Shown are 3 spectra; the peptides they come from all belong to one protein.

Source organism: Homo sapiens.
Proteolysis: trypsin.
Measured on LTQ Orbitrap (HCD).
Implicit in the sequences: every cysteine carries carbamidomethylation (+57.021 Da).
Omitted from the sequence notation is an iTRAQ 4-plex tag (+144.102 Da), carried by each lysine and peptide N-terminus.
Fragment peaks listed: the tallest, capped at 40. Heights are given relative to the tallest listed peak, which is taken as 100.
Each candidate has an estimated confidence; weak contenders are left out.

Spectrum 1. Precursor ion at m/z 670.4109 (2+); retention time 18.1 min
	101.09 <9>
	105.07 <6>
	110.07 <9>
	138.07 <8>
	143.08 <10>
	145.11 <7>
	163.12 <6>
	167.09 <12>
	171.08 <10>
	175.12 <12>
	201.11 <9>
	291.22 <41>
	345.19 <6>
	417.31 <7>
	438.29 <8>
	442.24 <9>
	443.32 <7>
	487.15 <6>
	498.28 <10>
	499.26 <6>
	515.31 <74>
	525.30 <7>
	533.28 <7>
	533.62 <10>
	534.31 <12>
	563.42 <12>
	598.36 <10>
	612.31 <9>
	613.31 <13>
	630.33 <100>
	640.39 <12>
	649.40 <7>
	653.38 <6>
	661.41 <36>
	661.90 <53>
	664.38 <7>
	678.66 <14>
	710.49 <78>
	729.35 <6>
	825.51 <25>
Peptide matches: {"RVDDFKK": "90%"}
Peak assignments: 291.22: y1, 498.28: b3-NH3, 515.31: b3, 525.30: b6^2+, 563.42: y2, 613.31: b4-NH3, 630.33: b4, 661.41: prec-H2O^2+, 661.90: prec-NH3^2+, 710.49: y3, 825.51: y4

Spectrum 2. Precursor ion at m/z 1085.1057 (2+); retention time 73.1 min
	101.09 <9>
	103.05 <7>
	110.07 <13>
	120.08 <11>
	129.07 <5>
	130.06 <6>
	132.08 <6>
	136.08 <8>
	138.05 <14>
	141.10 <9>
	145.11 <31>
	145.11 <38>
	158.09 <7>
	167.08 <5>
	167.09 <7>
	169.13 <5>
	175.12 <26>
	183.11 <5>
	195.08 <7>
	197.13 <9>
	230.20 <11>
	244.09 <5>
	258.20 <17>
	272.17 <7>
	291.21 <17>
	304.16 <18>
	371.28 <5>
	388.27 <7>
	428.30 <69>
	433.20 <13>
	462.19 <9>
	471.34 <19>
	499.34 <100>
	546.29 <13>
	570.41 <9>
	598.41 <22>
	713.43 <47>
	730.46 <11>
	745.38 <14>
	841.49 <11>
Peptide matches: {"IIGAVDQIQLTQAQLEER": "99%"}
Peak assignments: 129.07: int GA, 158.09: y1-NH3, 175.12: y1, 230.20: a1, 244.09: int DQ, 258.20: b1, 304.16: y2, 371.28: b2, 428.30: b3, 433.20: y3, 471.34: a4, 499.34: b4, 546.29: y4, 570.41: a5, 598.41: b5, 713.43: b6, 745.38: y6, 841.49: b7

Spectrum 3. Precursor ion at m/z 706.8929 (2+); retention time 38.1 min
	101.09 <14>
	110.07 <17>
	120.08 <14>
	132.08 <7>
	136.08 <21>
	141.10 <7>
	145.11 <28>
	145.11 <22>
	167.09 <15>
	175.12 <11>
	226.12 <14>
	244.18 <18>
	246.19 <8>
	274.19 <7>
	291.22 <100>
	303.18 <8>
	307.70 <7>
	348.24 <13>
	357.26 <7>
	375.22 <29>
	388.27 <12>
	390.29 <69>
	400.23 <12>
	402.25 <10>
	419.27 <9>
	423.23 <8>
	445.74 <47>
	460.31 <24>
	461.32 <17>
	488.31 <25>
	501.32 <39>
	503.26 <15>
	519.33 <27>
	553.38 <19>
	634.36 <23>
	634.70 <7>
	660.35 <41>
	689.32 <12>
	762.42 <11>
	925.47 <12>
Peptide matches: {"VMIYQDEVK": "99%"}
Peak assignments: 136.08: Y immonium, 244.18: b1, 274.19: y1-NH3, 291.22: y1, 375.22: b2, 390.29: y2, 460.31: a3, 488.31: b3, 501.32: y3-H2O, 519.33: y3, 634.36: y4, 762.42: y5, 925.47: y6

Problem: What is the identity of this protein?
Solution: Caveolae-associated protein 1 (CAVIN1, Q6NZI2).

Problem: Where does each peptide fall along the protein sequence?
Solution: IIGAVDQIQLTQAQLEER (61-78), VMIYQDEVK (153-161), RVDDFKK (228-234).

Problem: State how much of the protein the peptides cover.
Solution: They account for 34 of the protein's 390 residues (9%).